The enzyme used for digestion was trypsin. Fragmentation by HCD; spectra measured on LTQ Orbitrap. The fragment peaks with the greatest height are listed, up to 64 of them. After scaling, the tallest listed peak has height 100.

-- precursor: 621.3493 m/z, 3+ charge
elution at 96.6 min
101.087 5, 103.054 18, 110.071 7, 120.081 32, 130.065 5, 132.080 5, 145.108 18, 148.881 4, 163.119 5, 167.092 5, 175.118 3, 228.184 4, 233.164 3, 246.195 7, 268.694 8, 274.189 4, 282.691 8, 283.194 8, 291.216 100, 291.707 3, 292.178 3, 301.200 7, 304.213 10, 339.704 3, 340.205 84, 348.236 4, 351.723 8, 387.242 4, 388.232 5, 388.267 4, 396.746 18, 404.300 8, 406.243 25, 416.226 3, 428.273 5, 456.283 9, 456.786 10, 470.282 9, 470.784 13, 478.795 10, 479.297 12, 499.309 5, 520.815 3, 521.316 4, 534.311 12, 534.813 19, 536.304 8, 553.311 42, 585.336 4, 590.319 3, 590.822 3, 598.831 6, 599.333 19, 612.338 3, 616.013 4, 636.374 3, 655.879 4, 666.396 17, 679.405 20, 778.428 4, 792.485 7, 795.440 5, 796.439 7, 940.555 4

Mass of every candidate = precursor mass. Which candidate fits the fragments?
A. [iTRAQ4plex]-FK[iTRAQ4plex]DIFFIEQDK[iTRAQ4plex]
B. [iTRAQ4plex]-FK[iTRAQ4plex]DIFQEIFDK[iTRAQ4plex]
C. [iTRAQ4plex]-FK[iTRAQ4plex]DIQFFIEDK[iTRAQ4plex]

B: [iTRAQ4plex]-FK[iTRAQ4plex]DIFQEIFDK[iTRAQ4plex].

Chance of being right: 99%
What each peak is:
291.216 y1
406.243 y2
553.311 y3
666.396 y4
795.440 y5
292.178 b1
282.691 b2^2
679.405 b3
340.205 b3^2
792.485 b4
396.746 b4^2
470.282 b5^2
534.311 b6^2
598.831 b7^2
274.189 y1-NH3
388.232 y2-H2O
590.319 b7-NH3^2
120.081 F immonium
145.108 intact tag
590.822 b7-NH3^2 isotope